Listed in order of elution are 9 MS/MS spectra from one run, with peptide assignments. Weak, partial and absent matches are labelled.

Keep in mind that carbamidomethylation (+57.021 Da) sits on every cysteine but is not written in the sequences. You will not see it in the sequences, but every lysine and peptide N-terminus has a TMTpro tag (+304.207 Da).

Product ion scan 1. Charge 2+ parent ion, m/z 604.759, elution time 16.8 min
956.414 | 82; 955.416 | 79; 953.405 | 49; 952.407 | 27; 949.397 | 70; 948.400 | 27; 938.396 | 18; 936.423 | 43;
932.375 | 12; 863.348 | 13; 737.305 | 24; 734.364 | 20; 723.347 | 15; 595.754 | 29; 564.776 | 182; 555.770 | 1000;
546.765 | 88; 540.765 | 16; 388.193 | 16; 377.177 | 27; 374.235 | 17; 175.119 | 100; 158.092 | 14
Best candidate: S[+79.9663]SGSESDR
Est. probability: 90%
Annotated peaks: {"175.119": "y1+", "377.177": "y3+", "737.305": "y7+", "158.092": "y1-NH3+", "734.364": "b5-H3PO4+", "936.423": "b7-H3PO4+", "555.770": "precursor-H3PO4++", "595.754": "precursor-H2O++"}

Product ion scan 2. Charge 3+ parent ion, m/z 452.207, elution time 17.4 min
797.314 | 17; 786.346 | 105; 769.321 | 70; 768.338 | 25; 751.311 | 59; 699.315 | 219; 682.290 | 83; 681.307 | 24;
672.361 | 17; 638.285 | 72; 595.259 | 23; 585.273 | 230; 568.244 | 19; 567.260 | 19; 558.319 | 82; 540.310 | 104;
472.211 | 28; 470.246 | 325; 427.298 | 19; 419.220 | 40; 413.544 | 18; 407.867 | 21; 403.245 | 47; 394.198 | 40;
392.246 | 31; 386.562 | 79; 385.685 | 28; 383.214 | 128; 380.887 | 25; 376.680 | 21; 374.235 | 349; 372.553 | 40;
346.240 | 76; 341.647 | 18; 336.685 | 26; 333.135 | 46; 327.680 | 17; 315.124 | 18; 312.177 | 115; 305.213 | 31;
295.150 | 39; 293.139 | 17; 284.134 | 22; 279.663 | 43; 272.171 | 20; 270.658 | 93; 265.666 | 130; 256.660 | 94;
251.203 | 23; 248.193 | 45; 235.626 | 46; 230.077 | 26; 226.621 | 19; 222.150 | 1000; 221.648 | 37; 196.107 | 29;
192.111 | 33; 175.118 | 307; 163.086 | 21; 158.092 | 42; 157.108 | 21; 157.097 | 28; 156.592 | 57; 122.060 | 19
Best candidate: S[+79.9663]PSNDSAHR
Est. probability: 95%
Annotated peaks: {"175.118": "y1+", "312.177": "y2+", "156.592": "y2++", "383.214": "y3+", "192.111": "y3++", "470.246": "y4+", "235.626": "y4++", "585.273": "y5+", "293.139": "y5++", "699.315": "y6+", "786.346": "y7+", "472.211": "b1+", "157.108": "y1-H2O+", "158.092": "y1-NH3+", "295.150": "y2-NH3+", "226.621": "y4-H2O++", "567.260": "y5-H2O+", "568.244": "y5-NH3+", "284.134": "y5-H2O++", "681.307": "y6-H2O+", "682.290": "y6-NH3+", "341.647": "y6-NH3++", "768.338": "y7-H2O+", "769.321": "y7-NH3+", "558.319": "b3-H3PO4+", "638.285": "b3-H2O+", "672.361": "b4-H3PO4+", "230.077": "internal ND", "305.213": "tag ion"}

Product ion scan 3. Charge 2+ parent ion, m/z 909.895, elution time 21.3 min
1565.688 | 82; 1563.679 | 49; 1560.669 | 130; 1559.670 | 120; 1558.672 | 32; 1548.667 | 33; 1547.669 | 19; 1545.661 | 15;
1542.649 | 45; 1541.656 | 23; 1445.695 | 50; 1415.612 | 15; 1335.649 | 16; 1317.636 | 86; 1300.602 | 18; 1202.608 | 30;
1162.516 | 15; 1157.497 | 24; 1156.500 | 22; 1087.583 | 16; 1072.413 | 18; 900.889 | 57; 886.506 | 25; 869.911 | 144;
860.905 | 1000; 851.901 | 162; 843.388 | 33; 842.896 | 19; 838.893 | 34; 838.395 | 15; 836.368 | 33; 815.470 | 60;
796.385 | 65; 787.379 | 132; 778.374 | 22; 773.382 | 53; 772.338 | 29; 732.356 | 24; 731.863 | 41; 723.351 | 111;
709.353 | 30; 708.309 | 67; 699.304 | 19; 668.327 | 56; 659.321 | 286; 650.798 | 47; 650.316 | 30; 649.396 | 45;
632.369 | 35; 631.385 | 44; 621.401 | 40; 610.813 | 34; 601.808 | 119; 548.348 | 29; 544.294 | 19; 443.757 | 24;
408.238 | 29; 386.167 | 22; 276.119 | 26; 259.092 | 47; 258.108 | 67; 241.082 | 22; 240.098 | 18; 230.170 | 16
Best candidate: SRTPS[+79.9663]ASNDDQQE
Est. probability: 95%
Annotated peaks: {"276.119": "y2+", "548.348": "b2+", "649.396": "b3+", "650.798": "b9++", "1415.612": "b10+", "708.309": "b10++", "772.338": "b11++", "836.368": "b12++", "258.108": "y2-H2O+", "259.092": "y2-NH3+", "386.167": "y3-H2O+", "1072.413": "y10-H3PO4+", "631.385": "b3-H2O+", "632.369": "b3-NH3+", "815.470": "b5-H3PO4+", "886.506": "b6-H3PO4+", "443.757": "b6-H3PO4++", "1087.583": "b8-H3PO4+", "544.294": "b8-H3PO4++", "1202.608": "b9-H3PO4+", "601.808": "b9-H3PO4++", "1317.636": "b10-H3PO4+", "659.321": "b10-H3PO4++", "699.304": "b10-H2O++", "1445.695": "b11-H3PO4+", "723.351": "b11-H3PO4++", "787.379": "b12-H3PO4++", "621.401": "a3+", "860.905": "precursor-H3PO4++", "900.889": "precursor-H2O++"}

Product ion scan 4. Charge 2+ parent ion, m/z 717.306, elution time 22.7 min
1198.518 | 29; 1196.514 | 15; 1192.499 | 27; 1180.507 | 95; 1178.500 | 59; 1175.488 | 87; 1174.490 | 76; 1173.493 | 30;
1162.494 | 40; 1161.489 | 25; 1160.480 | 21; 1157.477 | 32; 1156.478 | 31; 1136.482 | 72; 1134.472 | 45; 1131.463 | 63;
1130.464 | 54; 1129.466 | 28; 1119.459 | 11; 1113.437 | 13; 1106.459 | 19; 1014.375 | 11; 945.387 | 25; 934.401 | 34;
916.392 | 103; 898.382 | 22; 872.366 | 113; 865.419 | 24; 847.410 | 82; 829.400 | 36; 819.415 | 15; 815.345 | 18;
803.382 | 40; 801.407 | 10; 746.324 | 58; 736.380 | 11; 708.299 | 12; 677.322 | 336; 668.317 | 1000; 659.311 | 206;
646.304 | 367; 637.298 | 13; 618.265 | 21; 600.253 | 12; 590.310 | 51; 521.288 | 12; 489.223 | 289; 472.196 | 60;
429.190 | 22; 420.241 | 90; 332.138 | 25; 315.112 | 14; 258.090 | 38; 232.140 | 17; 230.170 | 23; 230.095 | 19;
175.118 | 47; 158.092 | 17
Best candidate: DTS[+79.9663]QEPCGR
Est. probability: 99%
Annotated peaks: {"175.118": "y1+", "232.140": "y2+", "489.223": "y4+", "618.265": "y5+", "746.324": "y6+", "1014.375": "y8+", "420.241": "b1+", "521.288": "b2+", "945.387": "b5+", "158.092": "y1-NH3+", "472.196": "y4-NH3+", "600.253": "y5-H2O+", "815.345": "y7-H3PO4+", "916.392": "y8-H3PO4+", "590.310": "b3-H3PO4+", "847.410": "b5-H3PO4+", "668.317": "precursor-H3PO4++", "708.299": "precursor-H2O++", "230.095": "internal PC-CO", "258.090": "internal PC", "315.112": "internal PCG"}

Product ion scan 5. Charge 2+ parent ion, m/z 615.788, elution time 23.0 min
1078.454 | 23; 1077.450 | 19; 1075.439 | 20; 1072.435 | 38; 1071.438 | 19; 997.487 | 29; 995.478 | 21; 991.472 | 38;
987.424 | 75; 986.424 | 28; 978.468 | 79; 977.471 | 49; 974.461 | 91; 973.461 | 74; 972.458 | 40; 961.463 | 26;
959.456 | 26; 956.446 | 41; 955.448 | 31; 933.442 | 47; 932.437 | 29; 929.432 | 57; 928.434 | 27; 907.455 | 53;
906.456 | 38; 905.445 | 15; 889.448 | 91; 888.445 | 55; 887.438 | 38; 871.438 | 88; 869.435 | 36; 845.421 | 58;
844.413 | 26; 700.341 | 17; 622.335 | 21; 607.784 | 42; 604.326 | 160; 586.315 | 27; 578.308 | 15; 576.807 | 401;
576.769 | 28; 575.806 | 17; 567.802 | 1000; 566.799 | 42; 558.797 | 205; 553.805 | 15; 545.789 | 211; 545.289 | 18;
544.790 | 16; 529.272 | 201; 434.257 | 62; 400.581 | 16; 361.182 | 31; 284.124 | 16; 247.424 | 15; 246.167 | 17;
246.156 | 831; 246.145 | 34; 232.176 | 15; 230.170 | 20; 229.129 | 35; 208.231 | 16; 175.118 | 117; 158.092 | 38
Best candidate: ETS[+79.9663]PADAR
Est. probability: 85%
Alternative assignments: ET[+79.9663]SPADAR, 10%
Positional isomers that this scan does not fully resolve.
Annotated peaks (first sequence): {"175.118": "y1+", "246.156": "y2+", "361.182": "y3+", "529.272": "y5+", "434.257": "b1+", "158.092": "y1-NH3+", "229.129": "y2-NH3+", "604.326": "b3-H3PO4+", "887.438": "b6-H3PO4+", "566.799": "precursor-H3PO4++", "284.124": "internal PAD"}

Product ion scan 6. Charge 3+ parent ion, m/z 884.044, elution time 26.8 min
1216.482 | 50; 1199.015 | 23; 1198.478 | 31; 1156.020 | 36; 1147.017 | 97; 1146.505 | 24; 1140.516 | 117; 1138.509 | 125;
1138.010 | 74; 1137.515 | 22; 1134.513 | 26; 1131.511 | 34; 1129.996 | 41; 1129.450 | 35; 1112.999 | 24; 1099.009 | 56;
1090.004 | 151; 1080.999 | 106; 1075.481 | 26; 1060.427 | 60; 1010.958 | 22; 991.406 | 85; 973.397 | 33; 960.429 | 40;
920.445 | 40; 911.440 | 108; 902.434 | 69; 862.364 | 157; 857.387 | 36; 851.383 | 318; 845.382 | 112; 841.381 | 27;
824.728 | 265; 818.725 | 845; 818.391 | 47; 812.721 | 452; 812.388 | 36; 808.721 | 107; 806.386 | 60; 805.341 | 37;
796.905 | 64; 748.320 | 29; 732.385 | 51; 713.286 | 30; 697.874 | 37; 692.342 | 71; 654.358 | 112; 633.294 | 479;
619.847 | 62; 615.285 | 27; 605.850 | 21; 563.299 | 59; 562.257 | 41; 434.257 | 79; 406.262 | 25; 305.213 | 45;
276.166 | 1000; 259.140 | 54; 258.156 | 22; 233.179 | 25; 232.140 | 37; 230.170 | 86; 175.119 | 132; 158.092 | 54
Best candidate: EEENKS[+79.9663]SS[+79.9663]EGGDAGNDTR
Est. probability: 80%
Alternative assignments: EEENKSS[+79.9663]S[+79.9663]EGGDAGNDTR, 15%
Positional isomers that this scan does not fully resolve.
Annotated peaks (first sequence): {"175.119": "y1+", "276.166": "y2+", "562.257": "y5+", "633.294": "y6+", "748.320": "y7+", "805.341": "y8+", "862.364": "y9+", "991.406": "y10+", "434.257": "b1+", "563.299": "b2+", "692.342": "b3+", "806.386": "b4+", "619.847": "b5++", "158.092": "y1-NH3+", "258.156": "y2-H2O+", "259.140": "y2-NH3+", "615.285": "y6-H2O+", "973.397": "y10-H2O+", "1060.427": "y11-H3PO4+", "654.358": "b6-H3PO4++", "697.874": "b7-H3PO4++", "960.429": "b12-H3PO4++", "406.262": "a1+", "851.383": "precursor-H3PO4+++", "305.213": "tag ion"}

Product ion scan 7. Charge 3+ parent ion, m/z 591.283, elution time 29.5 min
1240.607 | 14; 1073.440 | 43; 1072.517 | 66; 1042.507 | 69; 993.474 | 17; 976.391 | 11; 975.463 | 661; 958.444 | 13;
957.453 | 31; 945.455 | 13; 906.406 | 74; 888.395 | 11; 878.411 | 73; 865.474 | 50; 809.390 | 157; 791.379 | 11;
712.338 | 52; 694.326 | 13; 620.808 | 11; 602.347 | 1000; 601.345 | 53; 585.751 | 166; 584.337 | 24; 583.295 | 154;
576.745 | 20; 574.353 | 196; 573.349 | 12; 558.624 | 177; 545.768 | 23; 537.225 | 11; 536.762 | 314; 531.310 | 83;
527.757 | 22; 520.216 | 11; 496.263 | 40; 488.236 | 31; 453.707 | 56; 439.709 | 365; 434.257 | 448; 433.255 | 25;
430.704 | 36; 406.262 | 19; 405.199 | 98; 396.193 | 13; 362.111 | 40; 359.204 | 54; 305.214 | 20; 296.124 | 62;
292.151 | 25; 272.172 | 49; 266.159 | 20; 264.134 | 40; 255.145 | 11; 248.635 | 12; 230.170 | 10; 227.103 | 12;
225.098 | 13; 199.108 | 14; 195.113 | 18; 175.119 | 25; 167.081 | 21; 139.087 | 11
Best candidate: EPAPPS[+79.9663]PESHSPR
Est. probability: 99%
Annotated peaks: {"175.119": "y1+", "272.172": "y2+", "359.204": "y3+", "496.263": "y4+", "248.635": "y4++", "583.295": "y5+", "292.151": "y5++", "712.338": "y6+", "809.390": "y7+", "405.199": "y7++", "976.391": "y8+", "1073.440": "y9+", "537.225": "y9++", "585.751": "y10++", "434.257": "b1+", "531.310": "b2+", "602.347": "b3+", "255.145": "y2-NH3+", "694.326": "y6-H2O+", "791.379": "y7-H2O+", "396.193": "y7-H2O++", "878.411": "y8-H3PO4+", "439.709": "y8-H3PO4++", "975.463": "y9-H3PO4+", "488.236": "y9-H3PO4++", "1072.517": "y10-H3PO4+", "536.762": "y10-H3PO4++", "576.745": "y10-H2O++", "1240.607": "y12-H3PO4+", "620.808": "y12-H3PO4++", "584.337": "b3-H2O+", "865.474": "b6-H3PO4+", "406.262": "a1+", "574.353": "a3+", "558.624": "precursor-H3PO4+++", "195.113": "internal PP", "199.108": "internal PE-CO", "225.098": "internal SH", "227.103": "internal PE", "362.111": "internal PPS[+79.9663]", "305.214": "tag ion"}

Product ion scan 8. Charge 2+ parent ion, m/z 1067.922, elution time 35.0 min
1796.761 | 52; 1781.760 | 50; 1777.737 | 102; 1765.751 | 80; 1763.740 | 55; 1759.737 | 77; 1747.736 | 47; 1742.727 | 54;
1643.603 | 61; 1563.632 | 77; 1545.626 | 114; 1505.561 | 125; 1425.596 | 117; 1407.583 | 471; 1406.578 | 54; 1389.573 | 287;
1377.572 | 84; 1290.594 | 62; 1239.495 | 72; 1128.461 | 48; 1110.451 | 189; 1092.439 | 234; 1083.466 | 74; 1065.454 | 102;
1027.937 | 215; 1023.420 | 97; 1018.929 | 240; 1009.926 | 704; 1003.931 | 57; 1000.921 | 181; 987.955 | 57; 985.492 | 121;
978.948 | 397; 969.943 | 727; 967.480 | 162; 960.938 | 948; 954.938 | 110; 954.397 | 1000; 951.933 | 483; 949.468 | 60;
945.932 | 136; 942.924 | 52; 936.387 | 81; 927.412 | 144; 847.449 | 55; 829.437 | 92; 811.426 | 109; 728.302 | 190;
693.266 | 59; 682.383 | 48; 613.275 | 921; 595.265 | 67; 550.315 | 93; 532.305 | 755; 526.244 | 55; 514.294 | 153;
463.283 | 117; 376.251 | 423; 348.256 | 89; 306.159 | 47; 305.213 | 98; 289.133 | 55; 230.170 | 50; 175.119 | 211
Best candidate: ASS[+79.9663]PAESS[+79.9663]PEDSGYMR
Est. probability: 95%
Annotated peaks: {"175.119": "y1+", "306.159": "y2+", "526.244": "y4+", "613.275": "y5+", "728.302": "y6+", "954.397": "y8+", "1505.561": "y13+", "376.251": "b1+", "463.283": "b2+", "927.412": "b6+", "289.133": "y2-NH3+", "595.265": "y5-H2O+", "936.387": "y8-H2O+", "1023.420": "y9-H3PO4+", "1110.451": "y10-H3PO4+", "1239.495": "y11-H3PO4+", "1407.583": "y13-H3PO4+", "532.305": "b3-H3PO4+", "829.437": "b6-H3PO4+", "1083.466": "b8-H3PO4+", "348.256": "a1+", "1018.929": "precursor-H3PO4++", "305.213": "tag ion"}

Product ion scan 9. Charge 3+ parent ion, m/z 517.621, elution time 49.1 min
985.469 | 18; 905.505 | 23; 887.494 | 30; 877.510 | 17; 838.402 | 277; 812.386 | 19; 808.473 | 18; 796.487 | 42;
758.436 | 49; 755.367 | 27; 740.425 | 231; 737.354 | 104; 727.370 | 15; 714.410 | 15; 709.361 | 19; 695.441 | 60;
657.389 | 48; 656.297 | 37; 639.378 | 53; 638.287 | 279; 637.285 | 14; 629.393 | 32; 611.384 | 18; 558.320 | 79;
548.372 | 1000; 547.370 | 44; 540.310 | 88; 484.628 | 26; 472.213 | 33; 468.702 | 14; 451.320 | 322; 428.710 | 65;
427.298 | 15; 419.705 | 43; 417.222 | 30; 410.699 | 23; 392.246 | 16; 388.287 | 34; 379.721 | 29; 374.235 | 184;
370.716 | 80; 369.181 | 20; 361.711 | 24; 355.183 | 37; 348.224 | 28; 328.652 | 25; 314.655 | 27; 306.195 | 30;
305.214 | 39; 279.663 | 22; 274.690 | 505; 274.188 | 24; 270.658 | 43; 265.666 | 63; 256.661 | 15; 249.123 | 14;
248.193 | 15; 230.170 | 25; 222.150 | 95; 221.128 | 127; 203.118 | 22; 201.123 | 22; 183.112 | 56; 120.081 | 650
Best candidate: S[+79.9663]PSVTFPK
Est. probability: 99%
Annotated peaks: {"451.320": "y1+", "548.372": "y2+", "274.690": "y2++", "695.441": "y3+", "348.224": "y3++", "796.487": "y4+", "472.213": "b1+", "656.297": "b3+", "755.367": "b4+", "558.320": "b3-H3PO4+", "638.287": "b3-H2O+", "657.389": "b4-H3PO4+", "737.354": "b4-H2O+", "758.436": "b5-H3PO4+", "838.402": "b5-H2O+", "905.505": "b6-H3PO4+", "985.469": "b6-H2O+", "727.370": "a4+", "183.112": "internal VT-H2O", "201.123": "internal VT", "221.128": "internal TF-CO", "249.123": "internal TF", "120.081": "immonium F", "305.214": "tag ion"}

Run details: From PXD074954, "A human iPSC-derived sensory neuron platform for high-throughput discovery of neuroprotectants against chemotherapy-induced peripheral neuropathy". The sample was taken from Homo sapiens. The sample: run type: fraction series; extract: Fe-NTA phosphopeptide enrichment; fraction: 17. Protein cleavage by trypsin. Precursors were fragmented using HCD; instrument: Orbitrap Ascend.